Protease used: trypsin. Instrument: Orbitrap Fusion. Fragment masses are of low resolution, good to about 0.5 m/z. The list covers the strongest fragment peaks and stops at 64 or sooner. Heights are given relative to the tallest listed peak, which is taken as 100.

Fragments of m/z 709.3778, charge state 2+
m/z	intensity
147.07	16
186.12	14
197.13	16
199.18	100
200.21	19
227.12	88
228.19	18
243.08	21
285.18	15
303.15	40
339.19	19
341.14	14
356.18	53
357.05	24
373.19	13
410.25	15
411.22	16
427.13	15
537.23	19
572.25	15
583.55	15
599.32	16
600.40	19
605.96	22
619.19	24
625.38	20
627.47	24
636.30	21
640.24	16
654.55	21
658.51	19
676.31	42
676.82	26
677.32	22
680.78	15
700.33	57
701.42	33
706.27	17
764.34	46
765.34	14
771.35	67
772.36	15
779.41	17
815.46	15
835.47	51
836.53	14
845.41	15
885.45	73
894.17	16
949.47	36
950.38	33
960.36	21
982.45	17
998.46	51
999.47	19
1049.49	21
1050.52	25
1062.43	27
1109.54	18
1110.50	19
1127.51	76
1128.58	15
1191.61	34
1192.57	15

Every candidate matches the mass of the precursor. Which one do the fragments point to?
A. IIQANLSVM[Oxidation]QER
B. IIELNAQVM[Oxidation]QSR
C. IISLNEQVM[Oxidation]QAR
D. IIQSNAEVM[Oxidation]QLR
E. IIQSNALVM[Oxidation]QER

IIELNAQVM[Oxidation]QSR, choice B. Counting the matched b and y ions gives 3 for A, 11 for B, 3 for C, 3 for D and 3 for E.

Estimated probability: 99%
Identified fragments:
a2 199.18
b2 227.12
p-H2O(2+) 700.33
b3 356.18
y7 835.47
y6 764.34
y8 949.47
y10 1191.61
y9 1062.43
y5 636.30
y4 537.23
y10 isotope 1192.57
y7 isotope 836.53
y6 isotope 765.34
y3-NH3 373.19